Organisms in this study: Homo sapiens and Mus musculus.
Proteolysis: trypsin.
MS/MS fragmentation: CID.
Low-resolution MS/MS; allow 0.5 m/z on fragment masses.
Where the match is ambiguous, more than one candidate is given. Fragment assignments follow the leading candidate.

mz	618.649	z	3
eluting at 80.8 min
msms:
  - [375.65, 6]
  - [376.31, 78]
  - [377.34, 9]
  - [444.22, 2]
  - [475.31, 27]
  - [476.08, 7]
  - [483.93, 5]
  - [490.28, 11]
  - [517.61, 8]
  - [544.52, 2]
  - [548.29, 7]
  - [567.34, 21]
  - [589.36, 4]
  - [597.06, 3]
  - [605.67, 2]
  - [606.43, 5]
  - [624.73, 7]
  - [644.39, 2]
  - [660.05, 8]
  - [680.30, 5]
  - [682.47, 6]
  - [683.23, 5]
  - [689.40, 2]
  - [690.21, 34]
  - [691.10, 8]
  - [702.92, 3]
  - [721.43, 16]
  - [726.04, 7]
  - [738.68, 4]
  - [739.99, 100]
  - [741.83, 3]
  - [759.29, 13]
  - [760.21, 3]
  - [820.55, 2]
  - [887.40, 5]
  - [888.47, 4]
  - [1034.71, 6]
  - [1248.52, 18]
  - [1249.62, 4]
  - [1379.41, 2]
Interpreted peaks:
- 376.31: y1
- 475.31: y2
- 606.43: y3
- 721.43: y4
- 820.55: y5
- 548.29: y7^2
- 759.29: b7
- 887.40: b8
- 444.22: b8^2
- 517.61: b9^2
- 567.34: b10^2
- 1248.52: b11
- 739.99: b13^2
- 690.21: b12^2 or y10^2
- 377.34: y1+i
- 760.21: b7+i
- 1249.62: b11+i
Possible identities: {"C(+57.02)GEEIAVQFVDMVK(+229.16)": "99%"}
Modifications: carbamidomethylation on C1 and a TMT 6/10/11-plex tag on K14
Molecular formula: C78[13C]4H133N18[15N]O25S2
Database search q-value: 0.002
Residues the ladder does not order: C1-V7